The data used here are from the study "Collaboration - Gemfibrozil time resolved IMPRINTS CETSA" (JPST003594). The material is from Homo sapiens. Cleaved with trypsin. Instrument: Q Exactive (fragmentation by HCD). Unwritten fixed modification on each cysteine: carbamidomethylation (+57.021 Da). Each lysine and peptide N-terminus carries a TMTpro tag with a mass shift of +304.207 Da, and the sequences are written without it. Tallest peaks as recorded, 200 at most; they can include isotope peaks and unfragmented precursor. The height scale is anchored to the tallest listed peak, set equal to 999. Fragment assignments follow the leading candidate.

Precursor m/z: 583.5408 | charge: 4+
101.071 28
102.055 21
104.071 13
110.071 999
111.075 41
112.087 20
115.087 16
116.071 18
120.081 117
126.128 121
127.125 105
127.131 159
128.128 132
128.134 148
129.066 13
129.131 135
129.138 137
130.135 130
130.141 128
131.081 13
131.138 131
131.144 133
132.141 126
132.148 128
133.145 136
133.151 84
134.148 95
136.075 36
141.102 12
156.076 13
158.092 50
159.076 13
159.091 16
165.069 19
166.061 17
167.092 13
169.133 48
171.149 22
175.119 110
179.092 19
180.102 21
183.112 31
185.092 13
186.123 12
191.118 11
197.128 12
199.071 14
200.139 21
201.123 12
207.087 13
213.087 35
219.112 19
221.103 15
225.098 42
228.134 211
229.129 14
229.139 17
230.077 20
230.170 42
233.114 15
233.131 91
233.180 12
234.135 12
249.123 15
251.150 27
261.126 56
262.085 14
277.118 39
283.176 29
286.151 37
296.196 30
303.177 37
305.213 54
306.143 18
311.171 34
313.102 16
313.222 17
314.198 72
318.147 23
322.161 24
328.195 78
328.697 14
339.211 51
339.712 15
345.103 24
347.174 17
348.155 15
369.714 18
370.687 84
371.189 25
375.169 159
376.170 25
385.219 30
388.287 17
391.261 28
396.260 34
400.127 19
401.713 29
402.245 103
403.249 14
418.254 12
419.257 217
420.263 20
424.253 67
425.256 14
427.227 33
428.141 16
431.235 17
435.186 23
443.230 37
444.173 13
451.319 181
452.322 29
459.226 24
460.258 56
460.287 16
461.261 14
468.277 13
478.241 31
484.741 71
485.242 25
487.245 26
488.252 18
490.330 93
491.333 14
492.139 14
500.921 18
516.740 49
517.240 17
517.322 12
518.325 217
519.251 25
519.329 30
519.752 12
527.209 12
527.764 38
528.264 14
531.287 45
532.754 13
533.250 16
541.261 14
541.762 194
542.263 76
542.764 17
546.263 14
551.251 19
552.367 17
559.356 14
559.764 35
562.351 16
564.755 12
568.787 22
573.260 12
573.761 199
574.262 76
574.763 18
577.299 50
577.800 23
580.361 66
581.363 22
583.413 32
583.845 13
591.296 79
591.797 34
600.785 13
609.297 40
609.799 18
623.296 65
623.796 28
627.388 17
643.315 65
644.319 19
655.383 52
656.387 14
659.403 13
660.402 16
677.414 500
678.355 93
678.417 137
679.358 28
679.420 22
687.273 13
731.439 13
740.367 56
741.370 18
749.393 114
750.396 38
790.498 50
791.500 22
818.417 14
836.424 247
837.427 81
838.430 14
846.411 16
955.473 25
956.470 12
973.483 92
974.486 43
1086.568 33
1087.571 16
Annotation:
101.071	internal-GA-CO
102.055	imm(E)
110.071	imm(H)
111.075	imm(H)+i
112.087	imm(R-NH3)
120.081	imm(F)
126.128	reporter
127.125	reporter
127.131	reporter
128.128	reporter
128.134	reporter
129.066	internal-GA
129.131	reporter
129.138	reporter
130.135	reporter
130.141	reporter
131.081	internal-SA-CO
131.138	reporter
131.144	reporter
132.141	reporter
132.148	reporter
133.145	reporter
133.151	reporter
134.148	reporter
158.092	y1-NH3
159.076	internal-SA
175.119	y1
191.118	internal-AF-CO
207.087	internal-HS-H2O
219.112	internal-AF
225.098	internal-HS
228.134	internal-VGA
229.129	y2-NH3
229.139	internal-VGA+i
230.077	internal-DN
249.123	internal-FE-CO
251.150	internal-LH
277.118	internal-FE
286.151	y3-NH3
303.177	y3
305.213	tag ion
306.143	internal-SAF
328.195	b3^2
328.697	b3^2+i
345.103	internal-N(+0.98)DN
348.155	internal-AFE
385.219	y4-NH3
391.261	a1
400.127	internal-HM(+15.99)N(+0.98)
401.713	b4^2
402.245	y4
403.249	y4+i
419.257	b1
420.263	b1+i
435.186	internal-SAFE
444.173	internal-N(+0.98)DNV
459.226	b5^2
478.241	y9-H2O^2
487.245	y9^2
490.330	a2
491.333	a2+i
492.139	internal-M(+15.99)N(+0.98)DN
516.740	b6^2
517.240	b6^2+i
518.325	b2
519.329	b2+i
531.287	y5
564.755	b7-H2O^2
573.761	b7^2
574.262	b7^2+i
574.763	b7^2+2i
623.296	b8^2
623.796	b8^2+i
627.388	a3
655.383	b3
656.387	b3+i
678.355	y6
679.358	y6+i
749.393	y7
750.396	y7+i
818.417	y8-H2O
836.424	y8
837.427	y8+i
838.430	y8+2i
955.473	y9-H2O
956.470	y9-H2O+i
973.483	y9
974.486	y9+i
1086.568	y10
1087.571	y10+i
Ranked matches:
1. NVHM(+15.99)N(+0.98)DNVLHSAFEVGAR (98%)
Modified residues: oxidation on M4 and deamidation on N5; Formula: C93[13C]7H156N28[15N]2O32S; Calculated monoisotopic mass: 2330.1398 Da; Precursor error: -2.5 ppm; From protein: GDP-L-fucose synthase (GFUS, Q13630); Precursor neutral mass: 2330.134 Da; Stretches of unproven order: G16-A17